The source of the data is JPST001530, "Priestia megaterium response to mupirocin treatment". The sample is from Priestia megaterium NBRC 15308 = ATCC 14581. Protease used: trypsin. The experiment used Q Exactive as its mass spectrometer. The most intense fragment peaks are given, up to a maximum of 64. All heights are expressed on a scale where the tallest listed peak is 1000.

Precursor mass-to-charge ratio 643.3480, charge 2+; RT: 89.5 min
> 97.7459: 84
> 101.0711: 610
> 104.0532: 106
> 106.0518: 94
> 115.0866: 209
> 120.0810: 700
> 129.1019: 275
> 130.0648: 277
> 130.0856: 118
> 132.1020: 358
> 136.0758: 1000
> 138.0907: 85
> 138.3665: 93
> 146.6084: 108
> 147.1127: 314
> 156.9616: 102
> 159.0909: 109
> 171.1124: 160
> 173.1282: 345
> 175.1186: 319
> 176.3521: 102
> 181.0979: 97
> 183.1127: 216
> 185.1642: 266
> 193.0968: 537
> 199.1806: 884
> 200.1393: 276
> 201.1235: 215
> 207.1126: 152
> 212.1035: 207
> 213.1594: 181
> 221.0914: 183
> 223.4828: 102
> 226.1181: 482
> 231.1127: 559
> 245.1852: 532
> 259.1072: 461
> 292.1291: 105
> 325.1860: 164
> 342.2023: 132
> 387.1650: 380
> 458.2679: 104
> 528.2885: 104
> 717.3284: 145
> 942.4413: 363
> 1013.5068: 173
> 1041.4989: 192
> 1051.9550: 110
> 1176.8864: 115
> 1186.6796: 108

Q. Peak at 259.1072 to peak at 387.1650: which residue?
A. Taking the difference yields 128.0578, in agreement with glutamine (Q), residue mass 128.0586.

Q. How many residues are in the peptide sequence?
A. The peptide is 11 residues long.

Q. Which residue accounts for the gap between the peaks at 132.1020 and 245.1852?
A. Here the gap is 113.0832, a match for leucine or isoleucine (L/I) with its residue mass of 113.0841.

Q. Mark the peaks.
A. 132.1020 y1 +L; 245.1852 y2 +I; 259.1072 b2 +[-17.0265]-QF; 387.1650 b3 +Q; 717.3284 b6 +SSR; 942.4413 b8 +PQ; 1041.4989 b9 +V; 231.1127 a2; 1013.5068 a9; 325.1860 internal PQV; 101.0711 imm(Q); 120.0810 imm(F)

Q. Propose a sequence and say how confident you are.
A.
#1 [-17.0265]-QFQSSRPQVIL [99%]

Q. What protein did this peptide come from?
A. Mannose-6-phosphate isomerase family protein (BG04_3431, A0A0B6AD72), residues 452 to 462.

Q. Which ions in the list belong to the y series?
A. y1 and y2.